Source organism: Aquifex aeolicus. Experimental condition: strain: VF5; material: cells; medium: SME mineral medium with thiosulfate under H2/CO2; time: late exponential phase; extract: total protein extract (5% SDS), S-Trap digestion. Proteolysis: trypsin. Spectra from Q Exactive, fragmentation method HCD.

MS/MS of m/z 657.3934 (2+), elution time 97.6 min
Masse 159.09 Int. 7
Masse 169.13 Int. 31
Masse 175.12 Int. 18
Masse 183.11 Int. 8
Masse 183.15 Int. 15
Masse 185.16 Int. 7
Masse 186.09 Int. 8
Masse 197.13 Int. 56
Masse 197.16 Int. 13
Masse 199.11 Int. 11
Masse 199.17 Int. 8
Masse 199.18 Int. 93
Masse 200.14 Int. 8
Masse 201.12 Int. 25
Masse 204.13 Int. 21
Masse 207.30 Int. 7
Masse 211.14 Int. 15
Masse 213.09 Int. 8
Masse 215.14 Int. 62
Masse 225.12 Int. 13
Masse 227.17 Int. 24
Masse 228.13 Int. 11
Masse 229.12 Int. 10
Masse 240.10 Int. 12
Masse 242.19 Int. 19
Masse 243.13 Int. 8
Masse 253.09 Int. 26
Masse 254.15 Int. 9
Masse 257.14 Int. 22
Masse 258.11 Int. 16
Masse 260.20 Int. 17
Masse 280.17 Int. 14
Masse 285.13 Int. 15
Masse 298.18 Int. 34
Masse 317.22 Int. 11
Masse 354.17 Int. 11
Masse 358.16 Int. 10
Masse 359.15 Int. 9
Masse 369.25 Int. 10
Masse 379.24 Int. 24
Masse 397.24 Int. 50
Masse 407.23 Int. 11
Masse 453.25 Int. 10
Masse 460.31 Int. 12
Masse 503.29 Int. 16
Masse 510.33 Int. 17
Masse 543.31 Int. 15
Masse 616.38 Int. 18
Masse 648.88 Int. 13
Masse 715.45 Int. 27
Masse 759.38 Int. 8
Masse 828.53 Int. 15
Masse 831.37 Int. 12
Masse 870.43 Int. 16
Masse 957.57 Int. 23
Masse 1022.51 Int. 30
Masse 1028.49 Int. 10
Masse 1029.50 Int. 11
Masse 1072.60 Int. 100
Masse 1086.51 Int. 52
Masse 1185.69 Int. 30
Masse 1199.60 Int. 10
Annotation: 175.12 y(1) | 503.29 y(4) | 616.38 y(5) | 715.45 y(6) | 828.53 y(7) | 957.57 y(8) | 1072.60 y(9) | 1185.69 y(10) | 242.19 b(2) | 397.24 b(7)-18^2 | 648.88 prec-17^2 | 358.16 internal-IDE
Top hit: KIDELVINTIR, 99%
Theoretical neutral mass: 1312.7715 Da | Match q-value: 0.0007 | From protein: Transketolase (tkt, O67642) | Residues: 32-42 | Organism: Aquifex aeolicus